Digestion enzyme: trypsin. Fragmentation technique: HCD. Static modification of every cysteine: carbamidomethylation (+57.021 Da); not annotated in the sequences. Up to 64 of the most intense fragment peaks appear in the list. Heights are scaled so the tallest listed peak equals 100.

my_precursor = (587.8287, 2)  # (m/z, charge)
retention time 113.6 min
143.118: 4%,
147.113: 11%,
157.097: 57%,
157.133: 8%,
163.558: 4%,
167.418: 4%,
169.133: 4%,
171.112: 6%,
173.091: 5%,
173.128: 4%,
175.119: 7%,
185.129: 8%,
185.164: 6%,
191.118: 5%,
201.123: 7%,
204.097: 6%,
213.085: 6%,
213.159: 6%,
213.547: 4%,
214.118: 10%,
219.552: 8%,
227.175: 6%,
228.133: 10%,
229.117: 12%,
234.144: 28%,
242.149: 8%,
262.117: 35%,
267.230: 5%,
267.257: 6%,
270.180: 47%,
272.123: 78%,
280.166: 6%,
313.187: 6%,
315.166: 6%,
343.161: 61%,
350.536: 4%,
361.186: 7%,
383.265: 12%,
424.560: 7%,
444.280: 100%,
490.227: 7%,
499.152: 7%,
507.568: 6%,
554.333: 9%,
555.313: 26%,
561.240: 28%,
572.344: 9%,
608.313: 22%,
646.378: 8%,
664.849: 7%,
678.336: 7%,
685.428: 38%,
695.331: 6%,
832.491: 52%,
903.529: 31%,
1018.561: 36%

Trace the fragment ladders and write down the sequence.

Precursor (2+) at m/z 587.8287: neutral mass 1173.643 Da.

y-ion ladder, read starting at the C-terminus, from H2O plus a proton (19.018):
y1 147.113: +128.095 = K
y2 234.144: +87.031 = S
y4 444.280: +210.136 = a gap that could be L/I + P
y5 572.344: +128.064 = Q
y6 685.428: +113.084 = L/I
y7 832.491: +147.063 = F
y8 903.529: +71.038 = A
y9 1018.561: +115.032 = D
The last y ion falls 156.09 short of MH+, which corresponds to a gap that could be R, or G + V

b-ion series, N-terminus onward, starting at 1.007 (a proton):
b? 157.097: +156.090 = a gap that could be R, or G + V
b? 272.123: +115.026 = D
b? 343.161: +71.038 = A
b? 490.227: +147.066 = F

Combined: [156.090]DAFLQ[210.136]SK. These steps give only the mass of each gap. Each L may be isoleucine.

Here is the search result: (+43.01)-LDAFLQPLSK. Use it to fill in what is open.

156.090: (+43.01)-L, 156.090 by calculation
210.136: PL, 210.137 by calculation
The peptide's calculated mass is 1173.639 Da.

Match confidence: secure
Identified fragments: {"147.113": "y1", "234.144": "y2", "444.280": "y4", "572.344": "y5", "685.428": "y6", "832.491": "y7", "903.529": "y8", "1018.561": "y9", "157.097": "b1", "272.123": "b2", "343.161": "b3", "490.227": "b4", "554.333": "y5-H2O", "555.313": "y5-NH3", "315.166": "a3", "173.128": "internal LS-CO", "201.123": "internal LS", "242.149": "internal LQ"}